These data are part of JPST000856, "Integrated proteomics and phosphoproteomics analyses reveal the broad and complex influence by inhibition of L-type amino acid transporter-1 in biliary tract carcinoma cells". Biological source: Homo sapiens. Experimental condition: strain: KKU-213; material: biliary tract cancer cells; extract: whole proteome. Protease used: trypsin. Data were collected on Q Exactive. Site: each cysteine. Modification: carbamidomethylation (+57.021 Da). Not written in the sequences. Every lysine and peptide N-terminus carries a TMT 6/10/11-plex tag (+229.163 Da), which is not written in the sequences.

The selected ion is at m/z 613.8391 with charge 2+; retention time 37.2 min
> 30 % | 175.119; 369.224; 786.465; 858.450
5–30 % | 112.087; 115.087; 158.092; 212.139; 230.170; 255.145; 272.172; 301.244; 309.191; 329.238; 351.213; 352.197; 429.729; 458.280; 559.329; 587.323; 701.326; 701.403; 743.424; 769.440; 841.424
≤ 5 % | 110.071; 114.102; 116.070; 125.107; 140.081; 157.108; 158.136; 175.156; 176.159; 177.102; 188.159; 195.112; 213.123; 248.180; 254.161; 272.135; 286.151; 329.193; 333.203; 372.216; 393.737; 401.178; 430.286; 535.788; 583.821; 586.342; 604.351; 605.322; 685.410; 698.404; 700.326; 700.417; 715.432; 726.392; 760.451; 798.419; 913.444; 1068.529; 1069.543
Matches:
1. VEERDPPR [99%]
Calculated mass: 1225.6618 Da | Cleavages seen: 7 of 7 | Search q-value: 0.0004 | Protein's organism: Homo sapiens | Neutral mass: 1225.664 Da | Order not shown by the fragments: none
Annotated peaks: immonium R-17 112.087, y1-18 157.108, y1-17 158.092, y1 175.119, int(PP) 195.112, whole tag 230.170, y2-18 254.161, y2-17 255.145, int(RD) 272.135, y2 272.172, int(ER) 286.151, a1 301.244, b1 329.238, y3-18 351.213, y3-17 352.197, y3 369.224, b4(2+) 372.216, int(ERD) 401.178, b5(2+) 429.729, a2 430.286, b2 458.280, a3 559.329, b3 587.323, precursor-17(2+) 605.322, a4 715.432, b4-17 726.392, b4 743.424, b5-17 841.424, b5 858.450